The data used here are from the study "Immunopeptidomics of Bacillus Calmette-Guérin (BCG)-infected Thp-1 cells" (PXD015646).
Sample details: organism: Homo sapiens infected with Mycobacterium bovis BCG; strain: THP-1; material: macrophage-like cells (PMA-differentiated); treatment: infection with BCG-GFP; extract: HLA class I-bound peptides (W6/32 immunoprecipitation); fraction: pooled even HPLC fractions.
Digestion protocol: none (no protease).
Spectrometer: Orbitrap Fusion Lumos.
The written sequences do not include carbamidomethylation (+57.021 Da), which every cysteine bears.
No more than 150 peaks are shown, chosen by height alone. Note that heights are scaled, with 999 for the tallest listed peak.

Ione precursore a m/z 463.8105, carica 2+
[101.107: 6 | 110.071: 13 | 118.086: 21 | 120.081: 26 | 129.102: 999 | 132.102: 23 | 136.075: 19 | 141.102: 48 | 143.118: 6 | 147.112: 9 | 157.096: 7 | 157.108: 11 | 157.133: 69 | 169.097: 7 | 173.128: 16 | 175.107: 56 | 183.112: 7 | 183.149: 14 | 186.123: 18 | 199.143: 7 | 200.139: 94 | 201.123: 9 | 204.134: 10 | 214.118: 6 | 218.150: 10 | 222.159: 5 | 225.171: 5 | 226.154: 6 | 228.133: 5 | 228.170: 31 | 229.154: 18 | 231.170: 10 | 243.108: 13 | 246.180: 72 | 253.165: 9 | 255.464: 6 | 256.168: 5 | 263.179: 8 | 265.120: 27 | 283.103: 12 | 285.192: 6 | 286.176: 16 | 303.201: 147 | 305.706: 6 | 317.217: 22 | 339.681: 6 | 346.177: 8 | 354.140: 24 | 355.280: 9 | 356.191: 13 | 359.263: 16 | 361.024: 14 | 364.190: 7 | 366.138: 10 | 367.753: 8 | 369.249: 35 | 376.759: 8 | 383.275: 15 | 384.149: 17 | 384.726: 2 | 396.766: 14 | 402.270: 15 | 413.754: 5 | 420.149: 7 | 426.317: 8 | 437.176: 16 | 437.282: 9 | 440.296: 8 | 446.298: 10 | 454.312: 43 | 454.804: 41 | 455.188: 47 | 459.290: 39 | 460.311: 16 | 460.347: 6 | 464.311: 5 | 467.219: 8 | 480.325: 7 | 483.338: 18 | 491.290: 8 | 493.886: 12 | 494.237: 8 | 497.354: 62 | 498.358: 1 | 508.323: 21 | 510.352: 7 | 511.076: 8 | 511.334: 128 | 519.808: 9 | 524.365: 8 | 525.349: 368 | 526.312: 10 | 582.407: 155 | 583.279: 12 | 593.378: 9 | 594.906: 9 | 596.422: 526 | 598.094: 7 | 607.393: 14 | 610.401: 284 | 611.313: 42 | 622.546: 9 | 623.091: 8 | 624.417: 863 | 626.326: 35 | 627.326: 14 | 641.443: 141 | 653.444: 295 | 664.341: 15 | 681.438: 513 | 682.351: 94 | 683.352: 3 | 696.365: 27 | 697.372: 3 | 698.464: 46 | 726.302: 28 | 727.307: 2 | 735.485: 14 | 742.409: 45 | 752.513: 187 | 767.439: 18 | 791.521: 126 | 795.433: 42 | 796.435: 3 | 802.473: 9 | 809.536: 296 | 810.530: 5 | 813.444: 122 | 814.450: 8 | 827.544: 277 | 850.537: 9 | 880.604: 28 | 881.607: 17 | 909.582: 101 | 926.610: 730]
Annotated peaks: b6 = 624.42 | p = 926.61 | a6 = 596.42 | b5 = 525.35 | b8 = 809.54 | b7 = 752.51 | y3 = 303.20 | b8-18 = 791.52 | a5 = 497.35 | y2 = 175.11 | b4 = 454.31 | p-18^2 = 454.80 | int. LIAA = 369.25 | y1 = 118.09 | b5-17 = 508.32 | y3-17 = 286.18 | b3 = 383.28 | y4 = 402.27 | b6-17 = 607.39 | b7-17 = 735.49 | a3 = 355.28 | b4-17 = 437.28 | b2-17 = 253.17 | b7^2 = 376.76 | b7-18^2 = 367.75 | a4 = 426.32 | b5^2 = 263.18 | y2-18 = 157.10 | imm(K) = 101.11 | y3-18 = 285.19 | a5 iso1 = 498.36
First choice: RLIAAVKGV (confident)
Mods: none | Chemical formula: C42H79N13O10 | Precursor mass error: -0.9 ppm | Share of listed intensity explained: 44% | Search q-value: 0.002 | Protein: Sorting nexin-2 (SNX2, O60749) | Protein positions: 398-406 | Neutral mass: 925.606 Da | Residues the ladder does not order: R1-I3